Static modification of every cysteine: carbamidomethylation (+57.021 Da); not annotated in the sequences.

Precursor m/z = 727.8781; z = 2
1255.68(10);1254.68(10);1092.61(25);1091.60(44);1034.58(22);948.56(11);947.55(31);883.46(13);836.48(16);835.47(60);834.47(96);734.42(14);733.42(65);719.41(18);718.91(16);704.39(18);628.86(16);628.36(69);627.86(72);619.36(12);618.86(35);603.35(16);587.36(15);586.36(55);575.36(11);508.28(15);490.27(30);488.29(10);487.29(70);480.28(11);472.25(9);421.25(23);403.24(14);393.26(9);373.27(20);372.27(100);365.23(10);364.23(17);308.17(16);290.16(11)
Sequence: SLYGSLTFVDPQK
Posterior probability: 99%
Mods: none
Molecular formula: C67H103N15O21
Mass error: -2.5 ppm
Explained intensity: 79%
Residues whose order the peaks leave open: S1-L2, P11-K13
Peak identities:
y3+ 372.27
y4+ 487.29
y5+ 586.36
y6+ 733.42
y7+ 834.47
y8+ 947.55
y9+ 1034.58
y10+ 1091.60
y11+ 1254.68
y11++ 627.86
b3+ 364.23
b4+ 421.25
b5+ 508.28
b4-H2O+ 403.24
b5-H2O+ 490.27
b6-H2O+ 603.35
b7-H2O+ 704.39
a4+ 393.26
a5+ 480.28
precursor-H2O++ 718.91
y3+ 13C 373.27
y4+ 13C 488.29
y5+ 13C 587.36
y6+ 13C 734.42
y7+ 13C 835.47
y8+ 13C 948.56
y10+ 13C 1092.61
y11+ 13C 1255.68

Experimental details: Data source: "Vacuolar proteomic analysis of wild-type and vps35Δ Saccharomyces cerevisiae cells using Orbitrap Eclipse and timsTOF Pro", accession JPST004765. organism=Saccharomyces cerevisiae. Label-free proteomics of vacuoles isolated from wild-type and vps35Δ (retromer-deficient) Saccharomyces cerevisiae BY4741 cells harvested at stationary phase. The aim is to identify retromer cargoes that accumulate on vacuoles when retromer fails and that promote vacuolar membrane curvature linked to lipid droplet degradation. Vacuoles isolated from stationary-phase yeast cells; label-free LC-MS/MS acquired on Orbitrap Eclipse and timsTOF Pro for cross-validation. Conditions of this sample: strain: BY4741; material: isolated vacuoles; genotype: vps35 deletion; time: stationary phase. The proteins underwent trypsin digestion. MS2 resolution: low (0.5 m/z tolerance).